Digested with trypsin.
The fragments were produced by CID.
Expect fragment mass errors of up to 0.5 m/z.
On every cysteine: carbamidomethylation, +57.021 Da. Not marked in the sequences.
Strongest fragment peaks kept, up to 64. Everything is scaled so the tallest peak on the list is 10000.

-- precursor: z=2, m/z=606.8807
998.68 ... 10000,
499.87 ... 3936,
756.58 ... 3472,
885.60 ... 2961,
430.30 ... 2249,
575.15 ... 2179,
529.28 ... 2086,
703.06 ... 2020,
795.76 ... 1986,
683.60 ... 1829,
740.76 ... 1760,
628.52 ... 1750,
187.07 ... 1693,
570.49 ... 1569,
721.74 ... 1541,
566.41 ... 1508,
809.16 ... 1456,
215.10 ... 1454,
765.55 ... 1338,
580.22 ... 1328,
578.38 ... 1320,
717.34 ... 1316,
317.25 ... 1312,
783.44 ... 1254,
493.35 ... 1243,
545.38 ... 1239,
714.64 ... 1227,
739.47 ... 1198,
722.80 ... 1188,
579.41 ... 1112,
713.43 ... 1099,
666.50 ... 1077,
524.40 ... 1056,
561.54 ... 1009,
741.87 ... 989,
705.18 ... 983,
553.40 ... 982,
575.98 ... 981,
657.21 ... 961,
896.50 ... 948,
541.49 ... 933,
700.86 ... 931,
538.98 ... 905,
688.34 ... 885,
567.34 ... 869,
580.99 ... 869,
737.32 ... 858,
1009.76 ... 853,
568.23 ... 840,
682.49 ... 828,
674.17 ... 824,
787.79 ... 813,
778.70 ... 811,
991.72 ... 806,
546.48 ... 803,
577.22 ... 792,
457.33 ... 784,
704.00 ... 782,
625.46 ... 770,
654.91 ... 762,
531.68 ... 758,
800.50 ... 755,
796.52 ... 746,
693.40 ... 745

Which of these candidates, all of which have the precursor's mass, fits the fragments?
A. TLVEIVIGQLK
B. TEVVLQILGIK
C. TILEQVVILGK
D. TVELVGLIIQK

TILEQVVILGK, labeled C. Compare the matched b and y ions: 5 for A, 4 for B, 13 for C and 0 for D.

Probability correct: 0.99
Annotation:
- y9+, 998.68
- y9++, 499.87
- y7+, 756.58
- y8+, 885.60
- y4+, 430.30
- y5+, 529.28
- y6+, 628.52
- b2+, 215.10
- b7-H2O+, 765.55
- y3+, 317.25
- b7+, 783.44
- y7-NH3+, 739.47
- b6-H2O+, 666.50
- b8+, 896.50
- b9+, 1009.76
- b9-H2O+, 991.72
- b4+, 457.33